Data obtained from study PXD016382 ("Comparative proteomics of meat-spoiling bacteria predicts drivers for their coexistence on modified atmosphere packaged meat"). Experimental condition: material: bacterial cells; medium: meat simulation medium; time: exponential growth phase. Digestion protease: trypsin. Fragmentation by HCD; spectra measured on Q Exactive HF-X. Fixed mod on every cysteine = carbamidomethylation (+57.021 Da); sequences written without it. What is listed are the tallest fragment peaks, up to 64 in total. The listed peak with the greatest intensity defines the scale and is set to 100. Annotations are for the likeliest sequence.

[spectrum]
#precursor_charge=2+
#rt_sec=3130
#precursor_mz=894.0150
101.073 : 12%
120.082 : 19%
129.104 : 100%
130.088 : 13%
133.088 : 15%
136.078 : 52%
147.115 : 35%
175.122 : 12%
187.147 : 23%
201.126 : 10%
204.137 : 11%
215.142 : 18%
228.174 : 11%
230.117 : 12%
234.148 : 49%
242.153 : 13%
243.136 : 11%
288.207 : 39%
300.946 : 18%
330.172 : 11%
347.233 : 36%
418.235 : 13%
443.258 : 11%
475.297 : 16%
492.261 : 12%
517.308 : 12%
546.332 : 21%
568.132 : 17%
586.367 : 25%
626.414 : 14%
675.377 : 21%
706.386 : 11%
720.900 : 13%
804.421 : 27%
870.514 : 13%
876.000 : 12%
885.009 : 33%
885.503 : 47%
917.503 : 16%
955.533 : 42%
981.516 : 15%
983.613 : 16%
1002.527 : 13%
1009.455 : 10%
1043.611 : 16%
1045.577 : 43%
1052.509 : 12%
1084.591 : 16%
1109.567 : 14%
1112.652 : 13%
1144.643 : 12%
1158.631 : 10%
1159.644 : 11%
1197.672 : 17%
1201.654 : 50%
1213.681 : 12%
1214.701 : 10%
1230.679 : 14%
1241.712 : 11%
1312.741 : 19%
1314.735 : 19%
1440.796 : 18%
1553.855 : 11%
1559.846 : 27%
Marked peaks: 147.115: y1+, 234.148: y2+, 347.233: y3+, 475.297: y4+, 546.332: y5+, 675.377: y6+, 804.421: y7+, 917.503: y8+, 1144.643: y10+, 1201.654: y11+, 1314.735: y12+, 1559.846: y15+, 228.174: b2+, 586.367: b6+, 870.514: b9+, 983.613: b10+, 1112.652: b11+, 1241.712: b12+, 1312.741: b13+, 1440.796: b14+, 720.900: b14++, 1553.855: b15+, 129.104: y1-H2O+, 130.088: y1-NH3+, 885.009: precursor-H2O++, 885.503: precursor-NH3++, 187.147: int. TI-CO, 201.126: int. LS, 215.142: int. TI, 242.153: int. QL, 243.136: int. IE, 101.073: immonium Q
Putative IDs:
  KVGSTIGNLIEEAQLSK (99%)
Calculated mass: 1785.9836 Da; Mass error: +17.8 ppm; Intensity explained: 58%; Bonds covered: 12 of 16; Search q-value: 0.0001; Observed mass: 1786.015 Da; Residues whose order the peaks leave open: K1-V2, G3-T5, N8-L9